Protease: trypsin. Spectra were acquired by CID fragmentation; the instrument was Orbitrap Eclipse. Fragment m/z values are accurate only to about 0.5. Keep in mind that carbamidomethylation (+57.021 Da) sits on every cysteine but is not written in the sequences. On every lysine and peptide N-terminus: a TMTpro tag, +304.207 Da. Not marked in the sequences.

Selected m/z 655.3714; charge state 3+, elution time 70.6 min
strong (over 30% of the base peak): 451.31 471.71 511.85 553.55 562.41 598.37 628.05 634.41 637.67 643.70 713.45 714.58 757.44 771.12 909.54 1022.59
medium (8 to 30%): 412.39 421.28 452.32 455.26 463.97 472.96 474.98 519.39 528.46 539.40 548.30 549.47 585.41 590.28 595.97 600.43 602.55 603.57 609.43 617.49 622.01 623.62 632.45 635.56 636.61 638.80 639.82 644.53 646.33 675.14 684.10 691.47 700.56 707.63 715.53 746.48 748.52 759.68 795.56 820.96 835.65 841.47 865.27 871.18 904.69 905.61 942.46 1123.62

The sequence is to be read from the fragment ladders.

Precursor at m/z 655.3714 and 3+, hence neutral mass 1963.092 Da.

Stepping through the y ions from the C-terminus, beginning from water plus a proton (19.018):
y1 451.31: +432.29 = K(+304.21)
y2 598.37: +147.06 = maybe F, or M(+15.99)
y3 713.45: +115.08 = D
y4 841.47: +128.02 = Q
y5 942.46: +100.99 = T
MH+ - last y ion: 1021.64 = unidentified residues

b series, read from the N-terminus, beginning at a proton (1.007):
b2 519.39: +518.38 = a gap that could be D + V, or L/I + T, after taking off the terminal +304.21
b3 632.45: +113.06 = L/I
b4 795.56: +163.11 = Y
b5 909.54: +113.98 = N
b6 1022.59: +113.05 = L/I
b7 1123.62: +101.03 = T

These steps get as far as <518.38>LYNLTQD<147.06>K, leaving the gaps open. L is written for L/I.

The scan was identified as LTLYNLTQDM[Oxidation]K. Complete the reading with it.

518.38 Da is [TMTpro]-LT, whose residues add up to 518.339.
147.06 Da is M[Oxidation], whose residues add up to 147.035.
The whole peptide comes to 1963.095 Da, against 1963.092 measured.

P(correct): 0.99
Peak labels:
562.41 b7++
511.85 b6++
713.45 y3
451.31 y1
471.71 y5++
1022.59 b6
553.55 b7-H2O++
757.44 b10++
598.37 y2
909.54 b5
841.47 y4
684.10 b9++
421.28 y4++
795.56 b4
1123.62 b7
942.46 y5
748.52 b10-H2O++
585.41 y7++
617.49 b8-H2O++
455.26 b5++
519.39 b2
632.45 b3
528.46 y6++
452.32 y1 isotope